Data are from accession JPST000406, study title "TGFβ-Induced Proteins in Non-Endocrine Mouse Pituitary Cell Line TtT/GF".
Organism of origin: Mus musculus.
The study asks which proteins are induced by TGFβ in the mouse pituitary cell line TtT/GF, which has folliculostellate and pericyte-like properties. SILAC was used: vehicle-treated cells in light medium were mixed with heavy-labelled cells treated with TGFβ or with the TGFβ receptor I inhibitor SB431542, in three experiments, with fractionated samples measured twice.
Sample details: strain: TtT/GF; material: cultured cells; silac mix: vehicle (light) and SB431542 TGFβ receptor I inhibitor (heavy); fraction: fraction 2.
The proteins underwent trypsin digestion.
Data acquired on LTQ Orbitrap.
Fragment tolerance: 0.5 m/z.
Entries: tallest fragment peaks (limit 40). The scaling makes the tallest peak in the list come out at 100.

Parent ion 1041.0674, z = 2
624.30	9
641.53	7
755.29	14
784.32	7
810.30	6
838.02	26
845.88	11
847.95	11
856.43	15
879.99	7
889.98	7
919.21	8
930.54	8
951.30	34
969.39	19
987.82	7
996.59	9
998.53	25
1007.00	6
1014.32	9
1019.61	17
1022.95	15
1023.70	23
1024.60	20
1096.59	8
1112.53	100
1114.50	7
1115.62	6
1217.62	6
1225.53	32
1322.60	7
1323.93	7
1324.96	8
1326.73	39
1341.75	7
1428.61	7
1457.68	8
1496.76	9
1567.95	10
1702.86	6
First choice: ALSEIAGITLPYDTLDQVR(+6.02) (0.90)
Formula: C86[13C]6H151N23O31
Precursor mass error: +2.6 ppm
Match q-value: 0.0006
Protein match: NADH-ubiquinone oxidoreductase 75 kDa subunit, mitochondrial (Ndufs1, Q91VD9)
Location: 625-643
Organism: Mus musculus
Precursor neutral mass: 2080.120 Da
Ions assigned: y9 at 1112.53, y11 at 1326.73, y10 at 1225.53, y8-NH3 at 998.53, b10 at 969.39, b9 at 856.43, b8 at 755.29, y14 at 1567.95, y18-H2O++ at 996.59, b7-H2O at 624.30, y13 at 1496.76, y14++ at 784.32